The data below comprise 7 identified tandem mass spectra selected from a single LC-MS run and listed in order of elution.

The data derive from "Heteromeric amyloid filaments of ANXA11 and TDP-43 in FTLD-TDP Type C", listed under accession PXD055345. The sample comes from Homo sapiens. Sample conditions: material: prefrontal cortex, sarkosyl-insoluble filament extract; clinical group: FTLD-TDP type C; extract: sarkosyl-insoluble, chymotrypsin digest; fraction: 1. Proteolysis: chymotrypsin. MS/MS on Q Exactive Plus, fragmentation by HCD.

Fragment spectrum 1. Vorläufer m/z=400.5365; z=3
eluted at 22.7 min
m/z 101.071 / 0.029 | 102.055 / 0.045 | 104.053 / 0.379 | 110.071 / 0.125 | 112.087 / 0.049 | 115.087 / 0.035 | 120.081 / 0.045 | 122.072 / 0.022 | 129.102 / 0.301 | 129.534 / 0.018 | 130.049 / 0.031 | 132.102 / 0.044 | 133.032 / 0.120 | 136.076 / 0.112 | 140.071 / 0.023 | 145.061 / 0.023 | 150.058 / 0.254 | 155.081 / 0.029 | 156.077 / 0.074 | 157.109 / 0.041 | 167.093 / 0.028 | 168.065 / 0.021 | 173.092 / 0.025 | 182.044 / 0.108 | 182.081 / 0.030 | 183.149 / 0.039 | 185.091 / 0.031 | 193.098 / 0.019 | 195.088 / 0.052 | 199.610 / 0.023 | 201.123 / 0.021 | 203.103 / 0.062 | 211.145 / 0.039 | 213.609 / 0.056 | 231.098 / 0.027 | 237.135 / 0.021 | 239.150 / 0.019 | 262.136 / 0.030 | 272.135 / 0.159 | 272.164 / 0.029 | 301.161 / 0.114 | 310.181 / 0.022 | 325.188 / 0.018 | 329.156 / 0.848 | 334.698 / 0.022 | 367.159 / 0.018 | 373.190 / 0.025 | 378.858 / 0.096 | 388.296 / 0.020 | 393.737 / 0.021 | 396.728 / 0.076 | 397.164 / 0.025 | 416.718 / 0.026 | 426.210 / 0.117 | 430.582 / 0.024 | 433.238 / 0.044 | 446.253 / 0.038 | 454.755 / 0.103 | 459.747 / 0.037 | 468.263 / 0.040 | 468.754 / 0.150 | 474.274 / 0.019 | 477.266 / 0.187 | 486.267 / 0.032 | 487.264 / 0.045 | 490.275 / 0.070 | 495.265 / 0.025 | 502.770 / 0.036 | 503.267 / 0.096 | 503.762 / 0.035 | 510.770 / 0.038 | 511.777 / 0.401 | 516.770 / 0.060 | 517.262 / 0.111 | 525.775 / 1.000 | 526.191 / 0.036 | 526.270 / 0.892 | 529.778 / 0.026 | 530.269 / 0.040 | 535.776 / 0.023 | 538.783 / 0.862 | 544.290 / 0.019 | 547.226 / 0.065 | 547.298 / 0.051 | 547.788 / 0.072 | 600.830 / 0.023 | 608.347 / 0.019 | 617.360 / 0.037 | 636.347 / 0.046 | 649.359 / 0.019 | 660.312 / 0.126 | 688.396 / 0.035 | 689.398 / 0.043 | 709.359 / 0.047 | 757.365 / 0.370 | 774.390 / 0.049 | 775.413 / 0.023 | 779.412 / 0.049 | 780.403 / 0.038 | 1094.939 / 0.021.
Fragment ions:
150.058  y1 +M
774.390  y7
272.135  b2 +RD
329.156  b3 +G
426.210  b4 +P
213.609  b4++
262.136  b5++ +P
636.347  b6 +L
396.728  b7++ +R
468.754  b9++ +GS
525.775  b10++ +N
547.226  y5-NH3
660.312  y6-NH3
757.365  y7-NH3
156.077  b3-H2O++
775.413  b7-NH3
459.747  b9-H2O++
516.770  b10-H2O++
517.262  b10-NH3++
301.161  a3
145.061  internal-GS
155.081  internal-GP
183.149  internal-PL-CO
211.145  internal-PL
367.159  internal-DGPP
104.053  imm M
112.087  imm R-NH3
Possible peptides:
1. RDGPPLRGSNM 99%

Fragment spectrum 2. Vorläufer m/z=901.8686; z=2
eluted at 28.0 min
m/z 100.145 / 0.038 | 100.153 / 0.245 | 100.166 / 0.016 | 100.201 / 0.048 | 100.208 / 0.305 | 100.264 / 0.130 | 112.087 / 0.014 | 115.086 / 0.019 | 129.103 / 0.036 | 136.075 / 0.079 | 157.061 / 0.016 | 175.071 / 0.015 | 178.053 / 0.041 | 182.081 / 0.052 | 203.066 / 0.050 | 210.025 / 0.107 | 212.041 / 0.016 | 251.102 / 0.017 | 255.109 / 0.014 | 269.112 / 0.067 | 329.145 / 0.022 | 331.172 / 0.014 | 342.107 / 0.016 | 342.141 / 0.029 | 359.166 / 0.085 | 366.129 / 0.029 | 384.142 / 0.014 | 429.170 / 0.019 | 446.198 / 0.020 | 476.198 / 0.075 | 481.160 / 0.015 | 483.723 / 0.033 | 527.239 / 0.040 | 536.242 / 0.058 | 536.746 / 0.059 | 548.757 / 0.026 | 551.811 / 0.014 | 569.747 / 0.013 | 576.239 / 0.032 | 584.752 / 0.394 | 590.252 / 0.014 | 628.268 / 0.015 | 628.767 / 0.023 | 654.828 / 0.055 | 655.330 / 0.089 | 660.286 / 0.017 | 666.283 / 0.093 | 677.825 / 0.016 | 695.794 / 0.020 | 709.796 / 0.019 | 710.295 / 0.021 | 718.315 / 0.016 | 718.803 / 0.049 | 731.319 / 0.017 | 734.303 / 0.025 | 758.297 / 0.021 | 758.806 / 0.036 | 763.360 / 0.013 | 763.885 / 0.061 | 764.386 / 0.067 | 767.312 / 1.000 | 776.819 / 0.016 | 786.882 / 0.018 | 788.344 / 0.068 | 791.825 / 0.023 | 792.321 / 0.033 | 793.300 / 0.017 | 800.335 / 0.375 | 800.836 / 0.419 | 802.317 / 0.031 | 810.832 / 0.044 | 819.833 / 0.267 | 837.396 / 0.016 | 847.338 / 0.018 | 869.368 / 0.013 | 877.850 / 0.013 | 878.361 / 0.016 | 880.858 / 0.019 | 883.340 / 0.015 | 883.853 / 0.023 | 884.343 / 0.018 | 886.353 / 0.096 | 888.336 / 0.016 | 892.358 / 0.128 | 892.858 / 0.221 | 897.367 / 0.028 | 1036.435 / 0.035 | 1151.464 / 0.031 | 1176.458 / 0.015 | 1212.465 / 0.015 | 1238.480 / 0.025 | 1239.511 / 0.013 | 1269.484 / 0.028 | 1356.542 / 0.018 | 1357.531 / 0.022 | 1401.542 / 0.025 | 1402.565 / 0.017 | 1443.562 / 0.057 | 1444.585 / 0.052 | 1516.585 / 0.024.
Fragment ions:
182.081  y1 +Y
269.112  y2 +S
384.142  y3 +D
1356.542  y12
1443.562  y13 +S
800.335  y14++ +R
203.066  b2 +SD
359.166  b3 +R
446.198  b4 +S
590.252  b6 +SG
734.303  b8 +GS
897.367  b9 +Y
527.239  b10++ +R
584.752  b11++ +D
628.268  b12++ +S
709.796  b13++ +Y
767.312  b14++ +D
810.832  b15++ +S
251.102  y2-H2O
366.129  y3-H2O
888.336  y7-NH3
791.825  y14-NH3++
342.141  b3-NH3
429.170  b4-NH3
1036.435  b10-NH3
1151.464  b11-NH3
576.239  b11-NH3++
1516.585  b14-NH3
758.806  b14-NH3++
802.317  b15-NH3++
175.071  a2
331.172  a3
869.368  a9
892.358  p-H2O++
892.858  p-NH3++
112.087  imm R-NH3
136.075  imm Y
628.767  b12++ iso1
710.295  b13++ iso1
792.321  y14-NH3++ iso1
800.836  y14++ iso1
Possible peptides:
1. SDRSSGGSYRDSYDSY with an M+1 precursor 99%

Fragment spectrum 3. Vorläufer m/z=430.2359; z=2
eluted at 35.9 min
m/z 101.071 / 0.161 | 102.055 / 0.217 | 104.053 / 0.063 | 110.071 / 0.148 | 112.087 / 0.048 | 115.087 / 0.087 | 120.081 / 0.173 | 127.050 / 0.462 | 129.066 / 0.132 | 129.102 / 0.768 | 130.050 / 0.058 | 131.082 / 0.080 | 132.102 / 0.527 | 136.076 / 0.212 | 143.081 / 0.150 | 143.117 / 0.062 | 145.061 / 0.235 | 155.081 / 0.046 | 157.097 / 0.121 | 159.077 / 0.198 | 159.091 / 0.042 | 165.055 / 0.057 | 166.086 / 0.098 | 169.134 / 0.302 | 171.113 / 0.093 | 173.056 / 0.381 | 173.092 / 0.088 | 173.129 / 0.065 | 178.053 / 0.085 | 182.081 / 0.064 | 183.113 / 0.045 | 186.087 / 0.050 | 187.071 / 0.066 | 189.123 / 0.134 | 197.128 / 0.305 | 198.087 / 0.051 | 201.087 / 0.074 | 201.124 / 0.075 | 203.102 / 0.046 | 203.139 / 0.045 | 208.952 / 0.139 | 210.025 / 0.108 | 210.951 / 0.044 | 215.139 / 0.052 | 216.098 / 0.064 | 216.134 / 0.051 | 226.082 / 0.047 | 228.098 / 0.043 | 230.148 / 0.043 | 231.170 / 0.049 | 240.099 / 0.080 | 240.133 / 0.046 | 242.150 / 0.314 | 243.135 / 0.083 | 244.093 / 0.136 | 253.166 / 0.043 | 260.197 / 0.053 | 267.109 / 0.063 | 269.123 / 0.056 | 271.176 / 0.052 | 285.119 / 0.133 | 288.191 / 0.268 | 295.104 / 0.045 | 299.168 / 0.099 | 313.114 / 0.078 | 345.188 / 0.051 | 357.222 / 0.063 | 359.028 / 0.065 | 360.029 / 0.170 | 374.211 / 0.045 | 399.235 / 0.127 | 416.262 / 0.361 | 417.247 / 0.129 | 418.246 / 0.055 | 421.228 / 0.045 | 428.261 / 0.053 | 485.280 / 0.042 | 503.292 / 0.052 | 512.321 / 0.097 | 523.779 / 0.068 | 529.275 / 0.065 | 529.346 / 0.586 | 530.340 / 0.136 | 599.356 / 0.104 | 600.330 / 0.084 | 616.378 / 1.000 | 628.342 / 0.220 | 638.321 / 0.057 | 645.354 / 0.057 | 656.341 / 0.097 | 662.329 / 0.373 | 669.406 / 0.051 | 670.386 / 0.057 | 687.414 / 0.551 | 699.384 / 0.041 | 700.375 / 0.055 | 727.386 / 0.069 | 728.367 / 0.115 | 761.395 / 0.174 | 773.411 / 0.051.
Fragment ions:
132.102  y1 +L
416.262  y3 +RQ
529.346  y4 +L
616.378  y5 +S
687.414  y6 +A
173.056  b2 +GD
244.093  b3 +A
728.367  b7
242.150  y2-H2O
243.135  y2-NH3
399.235  y3-NH3
512.321  y4-NH3
599.356  y5-NH3
669.406  y6-H2O
670.386  y6-NH3
226.082  b3-H2O
313.114  b4-H2O
145.061  a2
216.098  a3
700.375  a7
421.228  p-H2O++
357.222  internal-SLR
428.261  internal-ASLR
485.280  internal-SLRQ
101.071  imm Q
112.087  imm R-NH3
Possible peptides:
1. GDASLRQL 99%

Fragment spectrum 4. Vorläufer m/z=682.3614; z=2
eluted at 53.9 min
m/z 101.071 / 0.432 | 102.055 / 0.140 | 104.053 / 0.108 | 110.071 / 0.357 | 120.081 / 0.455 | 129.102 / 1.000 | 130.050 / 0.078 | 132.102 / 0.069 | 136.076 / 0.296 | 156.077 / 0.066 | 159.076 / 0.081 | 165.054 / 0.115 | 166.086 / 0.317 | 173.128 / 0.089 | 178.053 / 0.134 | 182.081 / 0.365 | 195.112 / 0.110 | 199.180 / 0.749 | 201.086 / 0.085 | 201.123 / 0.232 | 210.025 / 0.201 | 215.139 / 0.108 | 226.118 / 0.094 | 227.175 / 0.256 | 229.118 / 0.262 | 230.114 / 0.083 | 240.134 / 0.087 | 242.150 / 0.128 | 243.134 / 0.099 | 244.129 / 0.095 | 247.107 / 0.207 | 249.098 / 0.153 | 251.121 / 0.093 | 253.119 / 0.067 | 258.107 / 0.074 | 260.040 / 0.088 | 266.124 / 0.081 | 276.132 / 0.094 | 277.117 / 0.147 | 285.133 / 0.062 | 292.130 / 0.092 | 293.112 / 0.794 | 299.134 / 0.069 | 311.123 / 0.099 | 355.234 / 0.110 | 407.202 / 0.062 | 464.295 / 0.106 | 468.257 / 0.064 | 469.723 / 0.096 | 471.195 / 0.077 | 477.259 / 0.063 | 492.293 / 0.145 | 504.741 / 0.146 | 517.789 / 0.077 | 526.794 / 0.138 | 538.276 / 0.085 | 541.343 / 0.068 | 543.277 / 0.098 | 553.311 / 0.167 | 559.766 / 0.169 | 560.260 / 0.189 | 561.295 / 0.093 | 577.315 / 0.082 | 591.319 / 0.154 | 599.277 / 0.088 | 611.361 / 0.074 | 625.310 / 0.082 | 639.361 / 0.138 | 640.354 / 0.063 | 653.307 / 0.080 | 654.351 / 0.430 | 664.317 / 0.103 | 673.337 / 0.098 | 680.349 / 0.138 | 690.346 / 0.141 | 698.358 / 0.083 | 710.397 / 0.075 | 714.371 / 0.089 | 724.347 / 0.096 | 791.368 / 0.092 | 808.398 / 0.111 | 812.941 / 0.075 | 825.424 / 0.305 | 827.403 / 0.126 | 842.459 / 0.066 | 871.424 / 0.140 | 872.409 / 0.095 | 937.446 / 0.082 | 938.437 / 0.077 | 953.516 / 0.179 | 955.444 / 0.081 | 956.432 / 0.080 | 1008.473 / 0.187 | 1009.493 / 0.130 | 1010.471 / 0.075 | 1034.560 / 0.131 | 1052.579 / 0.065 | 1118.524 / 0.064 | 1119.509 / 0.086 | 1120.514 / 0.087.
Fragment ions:
182.081  y1 +Y
311.123  y2 +E
653.307  y5 +DKV
724.347  y6 +A
871.424  y7 +F
1008.473  y8 +H
504.741  y8++
625.310  y10++ +IQ
227.175  b2 +II
355.234  b3 +Q
492.293  b4 +H
639.361  b5 +F
710.397  b6 +A
825.424  b7 +D
953.516  b8 +K
477.259  b8++
1052.579  b9 +V
526.794  b9++
591.319  b10++ +E
293.112  y2-H2O
1118.524  y9-H2O
1119.509  y9-NH3
559.766  y9-H2O++
560.260  y9-NH3++
808.398  b7-NH3
468.257  b8-H2O++
1034.560  b9-H2O
517.789  b9-H2O++
199.180  a2
464.295  a4
611.361  a5
673.337  p-NH3++
201.123  internal-VE-CO
229.118  internal-VE
242.150  internal-IQ
244.129  internal-DK
266.124  internal-QH
285.133  internal-HF
471.195  internal-HFAD
101.071  imm Q
102.055  imm E
110.071  imm H
120.081  imm F
136.076  imm Y
1120.514  y9-NH3 iso1
Possible peptides:
1. IIQHFADKVEY with an M+1 precursor 90%

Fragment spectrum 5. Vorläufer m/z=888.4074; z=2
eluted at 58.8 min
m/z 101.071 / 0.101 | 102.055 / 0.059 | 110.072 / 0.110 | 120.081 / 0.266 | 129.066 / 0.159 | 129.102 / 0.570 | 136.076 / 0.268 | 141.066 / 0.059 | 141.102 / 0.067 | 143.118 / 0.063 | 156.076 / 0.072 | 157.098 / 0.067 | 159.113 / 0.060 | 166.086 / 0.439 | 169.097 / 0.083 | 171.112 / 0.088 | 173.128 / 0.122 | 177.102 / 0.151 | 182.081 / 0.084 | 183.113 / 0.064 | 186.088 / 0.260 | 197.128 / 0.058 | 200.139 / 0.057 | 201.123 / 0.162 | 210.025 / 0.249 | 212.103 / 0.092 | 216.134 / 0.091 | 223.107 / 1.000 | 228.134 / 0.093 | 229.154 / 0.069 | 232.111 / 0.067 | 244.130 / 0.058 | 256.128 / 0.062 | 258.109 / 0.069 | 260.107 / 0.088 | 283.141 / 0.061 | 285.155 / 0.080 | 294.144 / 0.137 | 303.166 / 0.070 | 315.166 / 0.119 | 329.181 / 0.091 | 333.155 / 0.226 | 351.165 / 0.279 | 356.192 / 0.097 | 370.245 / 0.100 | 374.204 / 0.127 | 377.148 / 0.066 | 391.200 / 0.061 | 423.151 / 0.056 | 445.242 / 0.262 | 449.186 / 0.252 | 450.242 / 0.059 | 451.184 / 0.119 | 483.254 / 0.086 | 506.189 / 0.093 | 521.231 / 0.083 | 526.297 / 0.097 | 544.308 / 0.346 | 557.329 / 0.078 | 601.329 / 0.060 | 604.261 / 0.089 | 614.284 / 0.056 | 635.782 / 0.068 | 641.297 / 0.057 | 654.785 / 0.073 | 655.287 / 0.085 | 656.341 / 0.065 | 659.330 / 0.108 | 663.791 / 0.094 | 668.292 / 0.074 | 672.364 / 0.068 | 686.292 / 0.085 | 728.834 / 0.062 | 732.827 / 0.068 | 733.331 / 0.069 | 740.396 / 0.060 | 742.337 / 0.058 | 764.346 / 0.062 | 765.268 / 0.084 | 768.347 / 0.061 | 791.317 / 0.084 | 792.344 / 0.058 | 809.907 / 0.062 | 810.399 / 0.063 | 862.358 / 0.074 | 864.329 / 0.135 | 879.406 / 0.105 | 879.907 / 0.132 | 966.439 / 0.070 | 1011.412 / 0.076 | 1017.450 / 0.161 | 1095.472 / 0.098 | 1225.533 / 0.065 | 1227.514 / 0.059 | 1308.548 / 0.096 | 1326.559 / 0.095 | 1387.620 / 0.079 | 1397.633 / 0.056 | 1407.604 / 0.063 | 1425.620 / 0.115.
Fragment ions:
166.086  y1 +F
223.107  y2 +G
294.144  y3 +A
351.165  y4 +G
450.242  y5 +V
303.166  b3 +SSK
374.204  b4 +A
445.242  b5 +A
544.308  b6 +V
659.330  b7 +N(+0.98)
879.406  b9 +GY
966.439  b10 +S
1225.533  b13 +GSD
1326.559  b14 +T
663.791  b14++
333.155  y4-H2O
792.344  y9-H2O
285.155  b3-H2O
356.192  b4-H2O
526.297  b6-H2O
604.261  b13-H2O++
1308.548  b14-H2O
654.785  b14-H2O++
655.287  b14-NH3++
732.827  b16-H2O++
733.331  b16-NH3++
768.347  b17-H2O++
101.071  internal-GA-CO
129.066  internal-GA
129.102  internal-VG-CO
143.118  internal-AV-CO
157.098  internal-VG
171.112  internal-AV
173.128  internal-TV-CO
183.113  internal-TV-H2O
186.088  internal-GAG
200.139  internal-KA
201.123  internal-TV
216.134  internal-SK
228.134  internal-VGA
329.181  internal-TVGA
370.245  internal-KAAV
423.151  internal-N(+0.98)GYS
120.081  imm F
136.076  imm Y
Possible peptides:
1. SSKAAVN(+0.98)GYSGSDTVGAGF 98%

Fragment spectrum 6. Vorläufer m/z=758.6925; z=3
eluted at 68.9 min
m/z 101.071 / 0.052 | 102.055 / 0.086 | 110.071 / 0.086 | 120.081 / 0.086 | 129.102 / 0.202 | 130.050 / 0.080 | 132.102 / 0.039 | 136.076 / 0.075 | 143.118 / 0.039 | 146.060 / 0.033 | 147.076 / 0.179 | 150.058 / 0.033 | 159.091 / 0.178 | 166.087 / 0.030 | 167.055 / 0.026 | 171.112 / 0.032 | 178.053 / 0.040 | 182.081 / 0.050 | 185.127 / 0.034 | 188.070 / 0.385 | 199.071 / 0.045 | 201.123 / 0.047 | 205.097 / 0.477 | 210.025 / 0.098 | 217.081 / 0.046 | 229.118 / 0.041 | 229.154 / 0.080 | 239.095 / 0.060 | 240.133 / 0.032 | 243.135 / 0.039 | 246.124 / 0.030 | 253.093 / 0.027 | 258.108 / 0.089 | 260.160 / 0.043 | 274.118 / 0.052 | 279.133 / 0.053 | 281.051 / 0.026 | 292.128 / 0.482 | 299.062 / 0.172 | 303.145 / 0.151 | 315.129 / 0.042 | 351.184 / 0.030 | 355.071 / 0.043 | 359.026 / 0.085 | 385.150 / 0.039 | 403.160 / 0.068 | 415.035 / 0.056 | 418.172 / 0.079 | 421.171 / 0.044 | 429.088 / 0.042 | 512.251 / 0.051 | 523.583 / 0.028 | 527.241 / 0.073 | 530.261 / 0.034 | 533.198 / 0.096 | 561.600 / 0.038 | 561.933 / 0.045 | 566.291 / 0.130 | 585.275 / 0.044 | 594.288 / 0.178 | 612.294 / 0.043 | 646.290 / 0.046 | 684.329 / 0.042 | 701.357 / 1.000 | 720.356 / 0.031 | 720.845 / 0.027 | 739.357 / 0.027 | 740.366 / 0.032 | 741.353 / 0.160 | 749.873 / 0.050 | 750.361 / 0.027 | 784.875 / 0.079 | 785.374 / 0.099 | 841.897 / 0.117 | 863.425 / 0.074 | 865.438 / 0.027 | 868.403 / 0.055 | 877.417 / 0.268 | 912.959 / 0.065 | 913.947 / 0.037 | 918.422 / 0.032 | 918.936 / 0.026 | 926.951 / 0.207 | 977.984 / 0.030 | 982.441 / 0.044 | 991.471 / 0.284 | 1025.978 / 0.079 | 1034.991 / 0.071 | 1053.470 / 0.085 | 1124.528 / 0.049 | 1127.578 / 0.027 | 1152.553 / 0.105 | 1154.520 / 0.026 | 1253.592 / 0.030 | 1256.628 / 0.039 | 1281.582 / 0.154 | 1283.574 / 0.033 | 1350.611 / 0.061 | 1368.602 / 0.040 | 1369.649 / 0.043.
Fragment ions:
205.097  y1 +W
292.128  y2 +S
421.171  y3 +E
701.357  b6
351.184  b6++
720.356  b12++
784.875  b13++ +E
841.897  b14++ +N
877.417  b15++ +A
926.951  b16++ +V
991.471  b17++ +E
1034.991  b18++ +S
274.118  y2-H2O
403.160  y3-H2O
684.329  b6-NH3
1025.978  b18-H2O++
143.118  internal-AV-CO
171.112  internal-AV
199.071  internal-TD-H2O
201.123  internal-EV-CO
217.081  internal-TD
229.118  internal-EV
315.129  internal-ENA
739.357  internal-PRPC(+57.02)EV
102.055  imm E
159.091  imm W
740.366  internal-PRPC(+57.02)EV iso1
785.374  b13++ iso1
Possible peptides:
1. RKEATDPRPC(+57.02)EVENAVESW with an M+1 precursor 90%

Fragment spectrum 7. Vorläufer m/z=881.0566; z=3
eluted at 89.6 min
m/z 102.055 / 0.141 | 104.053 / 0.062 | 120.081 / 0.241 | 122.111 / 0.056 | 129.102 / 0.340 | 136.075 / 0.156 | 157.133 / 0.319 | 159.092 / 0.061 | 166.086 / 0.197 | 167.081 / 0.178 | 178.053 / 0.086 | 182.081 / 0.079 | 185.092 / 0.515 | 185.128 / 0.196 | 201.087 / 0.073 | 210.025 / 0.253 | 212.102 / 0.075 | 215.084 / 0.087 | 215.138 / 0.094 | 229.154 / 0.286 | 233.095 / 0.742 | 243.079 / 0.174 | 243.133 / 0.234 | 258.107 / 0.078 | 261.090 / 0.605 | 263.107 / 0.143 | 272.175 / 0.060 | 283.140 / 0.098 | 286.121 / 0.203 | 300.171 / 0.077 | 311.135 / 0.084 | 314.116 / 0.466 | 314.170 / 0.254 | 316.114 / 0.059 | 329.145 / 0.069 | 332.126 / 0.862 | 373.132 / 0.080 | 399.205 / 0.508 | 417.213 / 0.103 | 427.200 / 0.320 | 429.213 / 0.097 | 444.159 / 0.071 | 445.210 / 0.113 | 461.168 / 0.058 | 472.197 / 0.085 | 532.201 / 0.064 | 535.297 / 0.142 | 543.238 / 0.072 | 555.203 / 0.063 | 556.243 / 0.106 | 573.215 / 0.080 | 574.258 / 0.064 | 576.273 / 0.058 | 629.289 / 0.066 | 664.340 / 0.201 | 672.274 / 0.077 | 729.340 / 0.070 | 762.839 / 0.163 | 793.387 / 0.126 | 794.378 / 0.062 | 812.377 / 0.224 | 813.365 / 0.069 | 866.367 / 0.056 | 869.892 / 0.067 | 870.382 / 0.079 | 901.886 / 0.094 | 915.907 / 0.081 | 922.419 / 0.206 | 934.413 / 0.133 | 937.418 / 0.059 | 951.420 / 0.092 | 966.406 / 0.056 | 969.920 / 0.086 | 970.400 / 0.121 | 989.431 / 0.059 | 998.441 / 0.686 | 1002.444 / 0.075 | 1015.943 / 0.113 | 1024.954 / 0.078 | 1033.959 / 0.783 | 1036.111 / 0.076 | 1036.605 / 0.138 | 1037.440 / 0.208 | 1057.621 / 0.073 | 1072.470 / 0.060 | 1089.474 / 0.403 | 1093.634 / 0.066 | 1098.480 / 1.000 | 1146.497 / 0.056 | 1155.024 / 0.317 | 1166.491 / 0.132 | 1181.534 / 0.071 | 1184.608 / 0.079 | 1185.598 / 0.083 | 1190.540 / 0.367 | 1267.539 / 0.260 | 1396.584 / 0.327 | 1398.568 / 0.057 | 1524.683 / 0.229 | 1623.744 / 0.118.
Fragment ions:
166.086  y1 +F
535.297  y4 +RNV
664.340  y5 +E
793.387  y6 +E
922.419  y7 +E
1166.491  y9 +ED
1267.539  y10 +T
1396.584  y11 +E
1524.683  y12 +K
762.839  y12++
1623.744  y13 +V
812.377  y13++
869.892  y14++ +D
934.413  y15++ +E
998.441  y17++ +GA
1033.959  y18++ +A
1098.480  y19++ +E
1155.024  y20++ +I
1190.540  y21++ +A
261.090  b2 +EM
332.126  b3 +A
445.210  b4 +I
574.258  b5 +E
989.431  y17-H2O++
1024.954  y18-H2O++
1089.474  y19-H2O++
1181.534  y21-H2O++
243.079  b2-H2O
314.116  b3-H2O
427.200  b4-H2O
556.243  b5-H2O
102.055  a1
233.095  a2
417.213  a4
157.133  internal-AI-CO
185.128  internal-AI
201.087  internal-EA
215.138  internal-IE-CO
243.133  internal-IE
258.107  internal-EAG
314.170  internal-AIE
316.114  internal-AED
329.145  internal-EAGA
373.132  internal-GAED
104.053  imm M
120.081  imm F
Possible peptides:
1. EMAIEAGAEDVKETEDEEERNVF with an M+1 precursor 99%